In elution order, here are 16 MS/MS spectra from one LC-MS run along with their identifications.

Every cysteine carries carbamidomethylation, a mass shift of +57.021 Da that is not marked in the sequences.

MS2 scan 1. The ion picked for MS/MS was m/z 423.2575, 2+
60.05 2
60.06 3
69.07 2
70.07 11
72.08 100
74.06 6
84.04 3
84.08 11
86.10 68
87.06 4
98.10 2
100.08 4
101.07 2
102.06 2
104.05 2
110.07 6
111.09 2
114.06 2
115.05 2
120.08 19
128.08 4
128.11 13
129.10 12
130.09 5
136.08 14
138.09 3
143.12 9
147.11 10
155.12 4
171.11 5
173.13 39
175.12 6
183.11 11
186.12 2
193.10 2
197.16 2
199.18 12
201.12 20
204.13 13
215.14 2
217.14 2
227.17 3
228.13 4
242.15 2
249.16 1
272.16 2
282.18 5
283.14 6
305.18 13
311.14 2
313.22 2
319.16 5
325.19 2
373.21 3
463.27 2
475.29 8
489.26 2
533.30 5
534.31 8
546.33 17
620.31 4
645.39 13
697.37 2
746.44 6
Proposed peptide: VTVAGLTGK - 0.99
Fragment assignments:
147.11	y1
204.13	y2
305.18	y3
475.29	y5
546.33	y6
645.39	y7
746.44	y8
201.12	b2
129.10	y1-H2O
130.09	y1-NH3
186.12	y2-H2O
183.11	b2-H2O
282.18	b3-H2O
173.13	a2
143.12	internal VA-CO
171.11	internal VA
215.14	internal LT
228.13	internal VAG
242.15	internal AGL
272.16	internal TVA
72.08	V immonium
74.06	T immonium
84.08	K-NH3 immonium
86.10	L/I immonium

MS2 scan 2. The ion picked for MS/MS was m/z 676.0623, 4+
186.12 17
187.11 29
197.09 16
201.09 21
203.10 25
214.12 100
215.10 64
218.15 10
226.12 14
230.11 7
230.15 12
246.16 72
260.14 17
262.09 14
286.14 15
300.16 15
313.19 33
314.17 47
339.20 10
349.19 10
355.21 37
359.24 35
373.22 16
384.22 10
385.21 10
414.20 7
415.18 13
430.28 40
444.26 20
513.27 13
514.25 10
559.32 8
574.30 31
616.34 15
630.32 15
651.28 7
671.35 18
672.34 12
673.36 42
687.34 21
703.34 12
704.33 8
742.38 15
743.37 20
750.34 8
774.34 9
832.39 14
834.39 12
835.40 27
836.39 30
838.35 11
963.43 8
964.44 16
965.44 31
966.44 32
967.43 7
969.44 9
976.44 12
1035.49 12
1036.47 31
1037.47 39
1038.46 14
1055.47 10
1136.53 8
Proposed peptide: TTCTKPATDIQHCAFHEEPQMAK - 0.90
Fragment assignments:
218.15	y2
349.19	y3
574.30	y5
703.34	y6
832.39	y7
969.44	y8
1055.47	y18^2+
203.10	b2
976.44	b9

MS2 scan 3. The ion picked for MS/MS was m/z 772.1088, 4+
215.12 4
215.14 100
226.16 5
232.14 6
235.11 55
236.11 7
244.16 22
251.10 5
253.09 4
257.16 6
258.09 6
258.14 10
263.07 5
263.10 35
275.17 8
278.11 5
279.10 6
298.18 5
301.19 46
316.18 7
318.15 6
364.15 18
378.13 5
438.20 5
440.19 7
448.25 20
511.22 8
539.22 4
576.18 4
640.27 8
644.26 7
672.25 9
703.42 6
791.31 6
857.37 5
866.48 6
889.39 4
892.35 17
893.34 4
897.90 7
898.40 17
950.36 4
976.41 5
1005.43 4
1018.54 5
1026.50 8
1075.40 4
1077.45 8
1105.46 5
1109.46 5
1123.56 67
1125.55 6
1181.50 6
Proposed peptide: TLTSGGHAEHDGKPYCNHPCYAALFGPK - 0.90
Fragment assignments:
244.16	y2
301.19	y3
448.25	y4
703.42	y7
866.48	y8
1026.50	y9
1123.56	y10
897.90	y15^2+
215.14	b2
316.18	b3
226.16	y2-H2O
889.39	y15-NH3^2+
298.18	b3-H2O
235.11	internal YA
253.09	internal HD
258.09	internal PC
672.25	internal PYCNH

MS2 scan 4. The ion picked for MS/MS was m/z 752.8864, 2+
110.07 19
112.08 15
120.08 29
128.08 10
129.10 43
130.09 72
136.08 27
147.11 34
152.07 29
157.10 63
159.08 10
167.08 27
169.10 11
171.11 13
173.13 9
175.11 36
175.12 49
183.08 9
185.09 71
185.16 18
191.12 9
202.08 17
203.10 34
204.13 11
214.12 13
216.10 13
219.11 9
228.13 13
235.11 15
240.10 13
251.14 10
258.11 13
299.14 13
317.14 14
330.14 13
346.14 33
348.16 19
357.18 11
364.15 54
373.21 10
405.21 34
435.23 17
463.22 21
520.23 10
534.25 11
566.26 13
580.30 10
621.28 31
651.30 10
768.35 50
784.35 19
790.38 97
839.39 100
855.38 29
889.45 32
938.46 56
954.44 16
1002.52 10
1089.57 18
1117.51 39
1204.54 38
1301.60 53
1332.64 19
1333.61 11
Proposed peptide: VSTGASIVPGIESCK - 0.90
Fragment assignments:
147.11	y1
790.38	y7
889.45	y8
1002.52	y9
1089.57	y10
129.10	y1-H2O
130.09	y1-NH3
169.10	b2-H2O

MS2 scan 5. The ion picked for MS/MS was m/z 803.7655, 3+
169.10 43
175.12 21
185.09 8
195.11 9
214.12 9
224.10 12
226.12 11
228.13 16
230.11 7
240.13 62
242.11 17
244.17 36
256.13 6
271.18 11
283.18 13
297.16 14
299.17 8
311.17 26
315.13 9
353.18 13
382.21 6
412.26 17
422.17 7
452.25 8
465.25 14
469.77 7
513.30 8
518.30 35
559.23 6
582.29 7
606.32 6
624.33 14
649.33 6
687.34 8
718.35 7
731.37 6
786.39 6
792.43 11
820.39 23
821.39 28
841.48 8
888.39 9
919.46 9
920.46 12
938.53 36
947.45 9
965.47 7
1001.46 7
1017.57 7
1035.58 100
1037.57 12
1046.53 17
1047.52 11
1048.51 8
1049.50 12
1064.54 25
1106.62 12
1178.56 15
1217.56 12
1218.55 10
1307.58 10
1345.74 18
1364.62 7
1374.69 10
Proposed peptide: AASPSPAPQASVPAAAPPSAVATPAPK - 0.90
Fragment assignments:
244.17	y2
412.26	y4
513.30	y5
841.48	y9
938.53	y10
469.77	y10^2+
1035.58	y11
518.30	y11^2+
1106.62	y12
1345.74	y15
230.11	b3
582.29	b7
965.47	b11
1064.54	b12
1374.69	b16
1017.57	y11-H2O
947.45	b11-H2O
1046.53	b12-H2O
1047.52	b12-NH3
214.12	internal AAA
240.13	internal PAA
256.13	internal ASP
297.16	internal APQ
311.17	internal PAAA
353.18	internal PSPA
452.25	internal PPSAV
465.25	internal PAPQA

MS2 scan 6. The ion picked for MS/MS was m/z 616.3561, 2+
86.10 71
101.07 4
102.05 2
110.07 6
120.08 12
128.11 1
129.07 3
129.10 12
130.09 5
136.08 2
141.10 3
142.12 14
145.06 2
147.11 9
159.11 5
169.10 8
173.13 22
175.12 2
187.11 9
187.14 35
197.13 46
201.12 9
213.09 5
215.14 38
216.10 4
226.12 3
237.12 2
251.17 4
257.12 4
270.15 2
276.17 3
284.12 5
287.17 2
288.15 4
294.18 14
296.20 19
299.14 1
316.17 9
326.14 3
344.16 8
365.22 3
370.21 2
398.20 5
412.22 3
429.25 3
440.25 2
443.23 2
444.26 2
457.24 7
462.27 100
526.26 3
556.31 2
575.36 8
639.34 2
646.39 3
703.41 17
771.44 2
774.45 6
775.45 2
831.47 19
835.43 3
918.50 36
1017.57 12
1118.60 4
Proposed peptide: ITVSGAGAIPAFK - 0.99
Fragment assignments:
147.11	y1
294.18	y2
365.22	y3
462.27	y4
575.36	y5
646.39	y6
703.41	y7
774.45	y8
831.47	y9
918.50	y10
1017.57	y11
215.14	b2
129.10	y1-H2O
130.09	y1-NH3
276.17	y2-H2O
444.26	y4-H2O
197.13	b2-H2O
296.20	b3-H2O
440.25	b5-H2O
639.34	b8-H2O
187.14	a2
101.07	internal GA-CO
129.07	internal GA
141.10	internal PA-CO
145.06	internal SG
159.11	internal VS-CO
169.10	internal PA
173.13	internal TV-CO
187.11	internal VS
201.12	internal TV
216.10	internal SGA
257.12	internal GAGA
270.15	internal TVS-H2O
288.15	internal TVS
316.17	internal PAF
86.10	L/I immonium
120.08	F immonium

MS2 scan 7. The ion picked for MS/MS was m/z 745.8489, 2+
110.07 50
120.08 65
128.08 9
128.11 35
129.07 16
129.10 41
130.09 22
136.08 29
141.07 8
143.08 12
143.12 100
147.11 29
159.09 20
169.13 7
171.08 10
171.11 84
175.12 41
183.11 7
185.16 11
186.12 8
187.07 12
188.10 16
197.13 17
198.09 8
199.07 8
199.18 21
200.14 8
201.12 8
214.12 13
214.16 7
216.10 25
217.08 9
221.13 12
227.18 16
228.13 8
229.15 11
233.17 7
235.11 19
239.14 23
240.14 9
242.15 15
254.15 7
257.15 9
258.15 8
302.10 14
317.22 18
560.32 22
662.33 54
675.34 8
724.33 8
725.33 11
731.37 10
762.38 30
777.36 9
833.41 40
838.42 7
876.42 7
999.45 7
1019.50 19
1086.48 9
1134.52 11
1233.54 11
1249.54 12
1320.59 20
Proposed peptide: AVADDWASDGWGLK - 0.99
Fragment assignments:
147.11	y1
317.22	y3
560.32	y5
675.34	y6
762.38	y7
833.41	y8
1019.50	y9
1134.52	y10
1249.54	y11
1320.59	y12
171.11	b2
242.15	b3
129.10	y1-H2O
130.09	y1-NH3
143.12	a2
214.16	a3
302.10	internal ADD
159.09	W immonium

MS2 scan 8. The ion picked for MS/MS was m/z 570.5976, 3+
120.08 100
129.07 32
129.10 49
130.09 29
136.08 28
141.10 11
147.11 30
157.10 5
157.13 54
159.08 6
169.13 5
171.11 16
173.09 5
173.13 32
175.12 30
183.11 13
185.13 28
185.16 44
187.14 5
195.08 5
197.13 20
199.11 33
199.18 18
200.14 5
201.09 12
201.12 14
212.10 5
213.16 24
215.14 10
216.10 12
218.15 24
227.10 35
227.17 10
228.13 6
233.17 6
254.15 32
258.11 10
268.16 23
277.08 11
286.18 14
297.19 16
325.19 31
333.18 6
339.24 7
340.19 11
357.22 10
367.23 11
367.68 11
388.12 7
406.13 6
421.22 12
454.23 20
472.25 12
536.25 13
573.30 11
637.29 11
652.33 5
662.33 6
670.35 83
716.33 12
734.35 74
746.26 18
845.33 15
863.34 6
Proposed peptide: GAEEM[Oxidation]ETVIPTDVM[Oxidation]R - 0.99
Fragment assignments:
175.12	y1
421.22	y3
536.25	y4
637.29	y5
734.35	y6
367.68	y6^2+
662.33	y11^2+
129.07	b2
258.11	b3
863.34	b8
472.25	y4-CH4SO
573.30	y5-CH4SO
670.35	y6-CH4SO
716.33	y6-H2O
746.26	b7-H2O
845.33	b8-H2O

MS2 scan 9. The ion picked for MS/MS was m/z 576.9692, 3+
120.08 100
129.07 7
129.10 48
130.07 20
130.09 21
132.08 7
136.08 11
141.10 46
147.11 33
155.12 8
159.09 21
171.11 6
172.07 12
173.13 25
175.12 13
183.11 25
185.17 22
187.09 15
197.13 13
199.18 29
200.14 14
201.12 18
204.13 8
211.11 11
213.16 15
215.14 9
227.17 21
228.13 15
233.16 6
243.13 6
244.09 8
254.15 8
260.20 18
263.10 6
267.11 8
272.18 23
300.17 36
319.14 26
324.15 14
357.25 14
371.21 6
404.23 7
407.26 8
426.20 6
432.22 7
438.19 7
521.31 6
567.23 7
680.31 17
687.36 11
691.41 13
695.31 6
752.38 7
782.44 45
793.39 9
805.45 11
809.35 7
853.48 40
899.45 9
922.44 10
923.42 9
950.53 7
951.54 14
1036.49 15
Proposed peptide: IVENFQVFDFELTK - 0.90
Fragment assignments:
147.11	y1
752.38	y6
899.45	y7
213.16	b2
129.10	y1-H2O
130.09	y1-NH3
185.17	a2
120.08	F immonium

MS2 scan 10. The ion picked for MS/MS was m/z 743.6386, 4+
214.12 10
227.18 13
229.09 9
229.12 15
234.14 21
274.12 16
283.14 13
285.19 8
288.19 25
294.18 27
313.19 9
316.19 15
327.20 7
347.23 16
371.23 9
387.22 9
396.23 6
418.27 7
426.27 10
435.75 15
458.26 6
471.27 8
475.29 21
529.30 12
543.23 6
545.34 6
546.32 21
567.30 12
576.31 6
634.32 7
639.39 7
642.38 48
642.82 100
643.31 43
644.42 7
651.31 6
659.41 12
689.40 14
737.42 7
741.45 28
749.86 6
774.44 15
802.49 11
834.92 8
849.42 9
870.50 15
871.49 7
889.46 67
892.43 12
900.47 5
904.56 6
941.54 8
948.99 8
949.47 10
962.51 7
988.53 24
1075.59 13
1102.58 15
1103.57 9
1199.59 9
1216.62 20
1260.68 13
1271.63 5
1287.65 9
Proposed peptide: LCPPVPGQLLLDAVVDPPRPGEPSYER - 0.90
Fragment assignments:
651.31	y5
642.82	y11^2+
749.86	y13^2+
834.92	y15^2+
892.43	y16^2+
948.99	y17^2+
274.12	b2
567.30	b5
849.42	b8
962.51	b9
1075.59	b10
634.32	y11-NH3^2+
283.14	internal PGQ
294.18	internal PPV
396.23	internal PGQL
576.31	internal PPVPGQ

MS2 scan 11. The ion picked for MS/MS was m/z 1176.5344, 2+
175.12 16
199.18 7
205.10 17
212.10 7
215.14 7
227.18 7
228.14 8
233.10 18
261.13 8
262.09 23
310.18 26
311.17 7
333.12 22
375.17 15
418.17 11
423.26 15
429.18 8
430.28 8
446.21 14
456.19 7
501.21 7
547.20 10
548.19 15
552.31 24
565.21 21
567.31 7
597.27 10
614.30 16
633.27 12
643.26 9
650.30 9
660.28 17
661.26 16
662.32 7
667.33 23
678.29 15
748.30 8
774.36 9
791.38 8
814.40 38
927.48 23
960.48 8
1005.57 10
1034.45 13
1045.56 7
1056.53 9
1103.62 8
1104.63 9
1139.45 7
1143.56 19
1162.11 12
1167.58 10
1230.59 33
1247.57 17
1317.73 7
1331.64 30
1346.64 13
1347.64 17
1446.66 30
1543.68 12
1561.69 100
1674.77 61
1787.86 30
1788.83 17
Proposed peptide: TMANM[Oxidation]LIDDTSSEIFDELYK - 0.99
Fragment assignments:
310.18	y2
423.26	y3
552.31	y4
667.33	y5
814.40	y6
927.48	y7
1056.53	y8
1143.56	y9
1230.59	y10
1331.64	y11
1446.66	y12
1561.69	y13
1674.77	y14
1787.86	y15
233.10	b2
565.21	b5
678.29	b6
791.38	b7
650.30	y5-NH3
1543.68	y13-H2O
501.21	b5-CH4SO
547.20	b5-H2O
548.19	b5-NH3
614.30	b6-CH4SO
660.28	b6-H2O
661.26	b6-NH3
774.36	b7-NH3
205.10	a2
199.18	internal LI-CO
227.18	internal LI
261.13	internal M[Oxidation]L
262.09	internal NM[Oxidation]
333.12	internal ANM[Oxidation]
375.17	internal NM[Oxidation]L
446.21	internal ANM[Oxidation]L

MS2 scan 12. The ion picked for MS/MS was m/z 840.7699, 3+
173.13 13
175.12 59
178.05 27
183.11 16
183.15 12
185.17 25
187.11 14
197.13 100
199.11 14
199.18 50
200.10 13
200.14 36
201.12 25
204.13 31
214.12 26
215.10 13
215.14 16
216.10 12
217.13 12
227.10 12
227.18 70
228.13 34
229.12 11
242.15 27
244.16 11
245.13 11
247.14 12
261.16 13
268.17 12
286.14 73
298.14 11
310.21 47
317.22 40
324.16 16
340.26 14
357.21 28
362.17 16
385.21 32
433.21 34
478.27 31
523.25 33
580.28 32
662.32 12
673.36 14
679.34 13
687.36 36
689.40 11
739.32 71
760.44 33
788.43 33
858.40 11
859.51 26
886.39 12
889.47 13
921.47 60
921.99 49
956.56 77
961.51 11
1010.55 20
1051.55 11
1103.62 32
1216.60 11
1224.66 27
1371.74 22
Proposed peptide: AVDVFFPPEAQTDFPVAMQIGIK - 0.90
Fragment assignments:
317.22	y3
689.40	y6
760.44	y7
859.51	y8
956.56	y9
1103.62	y10
921.47	y17^2+
286.14	b3
385.21	b4
679.34	b6
1216.60	y22-NH3^2+
357.21	a4
268.17	internal PVA
324.16	internal PPE
362.17	internal DVF
523.25	internal PPEAQ

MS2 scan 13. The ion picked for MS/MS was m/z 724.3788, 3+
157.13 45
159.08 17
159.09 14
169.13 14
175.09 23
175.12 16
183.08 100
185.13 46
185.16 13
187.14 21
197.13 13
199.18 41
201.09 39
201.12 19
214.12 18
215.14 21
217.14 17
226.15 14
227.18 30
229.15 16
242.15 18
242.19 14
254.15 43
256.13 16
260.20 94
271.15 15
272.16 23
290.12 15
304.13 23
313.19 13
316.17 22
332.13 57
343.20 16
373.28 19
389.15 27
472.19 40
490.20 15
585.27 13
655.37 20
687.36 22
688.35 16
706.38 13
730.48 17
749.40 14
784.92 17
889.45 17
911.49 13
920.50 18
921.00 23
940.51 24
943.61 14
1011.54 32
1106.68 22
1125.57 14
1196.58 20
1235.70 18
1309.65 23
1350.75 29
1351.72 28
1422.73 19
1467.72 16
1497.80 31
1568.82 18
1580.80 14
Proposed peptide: [Acetyl]-SAMGTLAFDEYGRPFLILK - 0.99
Fragment assignments:
260.20	y2
373.28	y3
187.14	y3^2+
730.48	y6
943.61	y8
1106.68	y9
1235.70	y10
1350.75	y11
1497.80	y12
749.40	y12^2+
784.92	y13^2+
920.50	y16^2+
201.09	b2
332.13	b3
389.15	b4
490.20	b5
242.19	y2-H2O
911.49	y16-H2O^2+
183.08	b2-H2O
472.19	b5-H2O
585.27	b6-H2O
304.13	a3
157.13	internal LA-CO
159.08	internal GT
185.13	internal LA
197.13	internal TL-H2O
199.18	internal LI-CO
215.14	internal TL
227.18	internal LI
254.15	internal GTL-H2O
272.16	internal GTL
290.12	internal MGT
343.20	internal GTLA
921.00	y16^2+ isotope

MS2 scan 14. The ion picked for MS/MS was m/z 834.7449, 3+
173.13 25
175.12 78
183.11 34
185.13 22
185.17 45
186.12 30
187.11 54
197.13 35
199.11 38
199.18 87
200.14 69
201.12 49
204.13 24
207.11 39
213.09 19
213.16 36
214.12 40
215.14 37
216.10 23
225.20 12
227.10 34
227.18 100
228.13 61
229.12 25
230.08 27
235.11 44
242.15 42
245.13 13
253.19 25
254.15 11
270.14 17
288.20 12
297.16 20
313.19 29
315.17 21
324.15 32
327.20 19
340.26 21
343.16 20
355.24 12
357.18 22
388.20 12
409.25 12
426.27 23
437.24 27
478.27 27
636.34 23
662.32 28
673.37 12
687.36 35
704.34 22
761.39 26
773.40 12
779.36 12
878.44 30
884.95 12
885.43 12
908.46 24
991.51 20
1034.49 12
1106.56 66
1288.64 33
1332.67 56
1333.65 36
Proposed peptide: AAELDFSPPEIPEPTFMENVLR - 0.90
Fragment assignments:
175.12	y1
288.20	y2
761.39	y6
908.46	y7
1106.56	y9
1332.67	y11
884.95	y15^2+
991.51	y8-H2O

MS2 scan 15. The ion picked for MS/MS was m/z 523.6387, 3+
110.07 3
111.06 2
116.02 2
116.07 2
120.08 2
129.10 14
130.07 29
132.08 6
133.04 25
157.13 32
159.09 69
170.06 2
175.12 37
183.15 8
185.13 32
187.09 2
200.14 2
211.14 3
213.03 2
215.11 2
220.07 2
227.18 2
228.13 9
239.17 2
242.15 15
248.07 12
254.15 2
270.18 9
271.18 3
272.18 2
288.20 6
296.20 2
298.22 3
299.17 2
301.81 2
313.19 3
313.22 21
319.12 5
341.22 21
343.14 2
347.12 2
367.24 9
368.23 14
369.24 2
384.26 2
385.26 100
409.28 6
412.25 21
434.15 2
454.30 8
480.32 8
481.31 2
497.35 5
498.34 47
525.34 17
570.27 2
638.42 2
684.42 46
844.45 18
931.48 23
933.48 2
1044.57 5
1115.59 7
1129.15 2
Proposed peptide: LAGVIALSCWLPLR - 0.99
Fragment assignments:
175.12	y1
288.20	y2
385.26	y3
498.34	y4
684.42	y5
844.45	y6
931.48	y7
1044.57	y8
1115.59	y9
185.13	b2
242.15	b3
341.22	b4
454.30	b5
525.34	b6
638.42	b7
271.18	y2-NH3
368.23	y3-NH3
481.31	y4-NH3
157.13	a2
313.22	a4
497.35	a6
183.15	internal LP-CO
211.14	internal LP
220.07	internal SC-CO
228.13	internal AGV
248.07	internal SC
270.18	internal GVI
298.22	internal IAL
319.12	internal CW-CO
347.12	internal CW
434.15	internal SCW
133.04	C(cam) immonium
159.09	W immonium

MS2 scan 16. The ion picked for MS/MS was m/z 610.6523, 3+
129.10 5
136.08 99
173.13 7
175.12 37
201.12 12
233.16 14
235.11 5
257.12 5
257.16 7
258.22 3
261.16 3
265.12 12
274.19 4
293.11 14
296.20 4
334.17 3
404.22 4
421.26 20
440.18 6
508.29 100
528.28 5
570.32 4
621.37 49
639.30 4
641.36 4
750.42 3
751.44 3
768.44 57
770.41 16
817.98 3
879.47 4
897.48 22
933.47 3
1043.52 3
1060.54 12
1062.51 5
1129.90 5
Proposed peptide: ISLQQAEYEFLSFVR - 0.99
Fragment assignments:
175.12	y1
274.19	y2
421.26	y3
508.29	y4
621.37	y5
768.44	y6
897.48	y7
1060.54	y8
201.12	b2
570.32	b5
641.36	b6
770.41	b7
933.47	b8
1062.51	b9
257.16	y2-NH3
404.22	y3-NH3
750.42	y6-H2O
879.47	y7-H2O
1043.52	y8-NH3
296.20	b3-H2O
173.13	a2
233.16	internal FL-CO
235.11	internal SF
257.12	internal QQ
261.16	internal FL
265.12	internal EY-CO
293.11	internal EY
334.17	internal SFV
440.18	internal YEF
136.08	Y immonium

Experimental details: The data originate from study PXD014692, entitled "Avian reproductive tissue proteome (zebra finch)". Taxonomy: Taeniopygia guttata. Sample details: run type: fraction series; extract: RIPA buffer protein extract, SDS-PAGE in-gel tryptic digest. The protease here was trypsin. The measurements used Q Exactive as the mass spectrometer and HCD for fragmentation.